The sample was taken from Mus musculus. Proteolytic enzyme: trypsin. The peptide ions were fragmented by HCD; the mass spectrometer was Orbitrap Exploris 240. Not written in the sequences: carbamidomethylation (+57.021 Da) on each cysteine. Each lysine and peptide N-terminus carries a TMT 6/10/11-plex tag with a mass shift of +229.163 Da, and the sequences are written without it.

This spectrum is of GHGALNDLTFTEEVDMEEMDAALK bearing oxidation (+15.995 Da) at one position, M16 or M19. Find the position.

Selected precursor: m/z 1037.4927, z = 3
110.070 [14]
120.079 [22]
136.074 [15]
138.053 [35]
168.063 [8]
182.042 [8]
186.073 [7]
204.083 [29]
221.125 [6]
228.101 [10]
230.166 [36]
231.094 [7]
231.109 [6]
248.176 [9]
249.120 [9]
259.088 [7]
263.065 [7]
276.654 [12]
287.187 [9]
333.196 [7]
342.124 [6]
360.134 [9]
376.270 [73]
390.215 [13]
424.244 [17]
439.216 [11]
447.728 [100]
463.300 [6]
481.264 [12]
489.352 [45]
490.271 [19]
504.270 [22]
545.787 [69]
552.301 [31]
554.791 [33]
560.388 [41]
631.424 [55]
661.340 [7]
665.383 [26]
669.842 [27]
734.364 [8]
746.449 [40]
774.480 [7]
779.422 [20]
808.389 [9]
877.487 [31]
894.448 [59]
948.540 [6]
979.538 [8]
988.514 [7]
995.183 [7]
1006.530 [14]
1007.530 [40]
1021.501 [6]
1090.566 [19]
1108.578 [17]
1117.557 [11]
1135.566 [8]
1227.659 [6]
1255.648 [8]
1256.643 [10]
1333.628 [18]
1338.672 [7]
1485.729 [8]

Answer: M16 (GHGALNDLTFTEEVDM[+15.9949]EEMDAALK). Placement on M16 fits y6 at 877.487, y7 at 1006.530 and y8 at 1135.566; placement on M19 does not.

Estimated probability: 0.99
Identified fragments:
110.07,immonium H
120.08,immonium F
221.13,internal TF-CO
230.17,whole tag
231.09,internal TE
231.11,internal TF-H2O
249.12,internal TF
259.09,internal EE
263.07,internal DM[+15.9949]
276.65,b4^2
287.19,b1
333.20,b5^2
342.12,internal TEE-H2O
360.13,internal TEE
376.27,y1
390.22,b6^2
424.24,b2
439.22,b7-NH3^2
447.73,b7^2
481.26,b3
489.35,y2
504.27,b8^2
545.79,b9-H2O^2
552.30,b4
554.79,b9^2
560.39,y3
631.42,y4
665.38,b5
669.84,b11-H2O^2
734.36,b12-H2O^2
746.45,y5
779.42,b6
877.49,y6
894.45,b7
979.54,a8
988.51,y7-H2O
1006.53,y7
1007.53,b8
1090.57,b9-H2O
1108.58,b9
1117.56,y8-H2O
1135.57,y8
1255.65,b10
1256.64,b10 isotope
1333.63,y10-CH4SO
1338.67,b11-H2O
1485.73,b12